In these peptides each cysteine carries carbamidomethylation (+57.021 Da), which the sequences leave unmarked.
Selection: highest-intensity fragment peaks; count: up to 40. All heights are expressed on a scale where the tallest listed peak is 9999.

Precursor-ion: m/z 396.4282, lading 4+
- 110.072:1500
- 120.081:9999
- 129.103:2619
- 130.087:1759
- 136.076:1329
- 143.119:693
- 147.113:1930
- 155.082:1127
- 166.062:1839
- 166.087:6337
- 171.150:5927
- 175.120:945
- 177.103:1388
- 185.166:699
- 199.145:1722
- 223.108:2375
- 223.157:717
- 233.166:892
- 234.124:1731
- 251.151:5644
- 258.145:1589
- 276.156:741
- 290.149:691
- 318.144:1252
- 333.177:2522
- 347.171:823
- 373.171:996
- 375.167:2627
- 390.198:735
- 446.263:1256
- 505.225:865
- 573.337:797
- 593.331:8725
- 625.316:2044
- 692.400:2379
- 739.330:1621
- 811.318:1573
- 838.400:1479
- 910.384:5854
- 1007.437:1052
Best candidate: VDTTLVQDPADNEK plus a calcium ion in place of two protons (+37.947 Da), site not determined - toss-up, 40%; or something unlisted - toss-up, 60%
Precursor neutral mass: 1581.684 Da
What each peak is:
m/z 129.103: y1-18
m/z 130.087: y1-17
m/z 147.113: y1
m/z 258.145: y2-18
m/z 276.156: y2
m/z 373.171: y3-17
m/z 390.198: y3
m/z 505.225: y4
m/z 910.384: b8
m/z 1007.437: b9

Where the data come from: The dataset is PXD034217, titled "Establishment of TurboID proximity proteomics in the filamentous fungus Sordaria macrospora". The sample comes from Sordaria macrospora. The study establishes TurboID-based proximity labeling (BioID) in the filamentous fungus Sordaria macrospora, using the STRIPAK complex interactor SCI1 as bait. Four biological replicates of a deletion strain complemented with SCI1-TurboID and four of a control strain expressing free TurboID were biotin-boosted, and biotinylated proteins were affinity-enriched and quantified label-free. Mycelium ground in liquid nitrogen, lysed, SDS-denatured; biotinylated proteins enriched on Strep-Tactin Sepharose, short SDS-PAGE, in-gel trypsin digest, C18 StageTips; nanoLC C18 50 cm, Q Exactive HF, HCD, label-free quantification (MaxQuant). Proteolysis: trypsin. Instrument used: Q Exactive HF. The peak lists were processed by MaxQuant, which moves fragments of known charge to their 1+ m/z.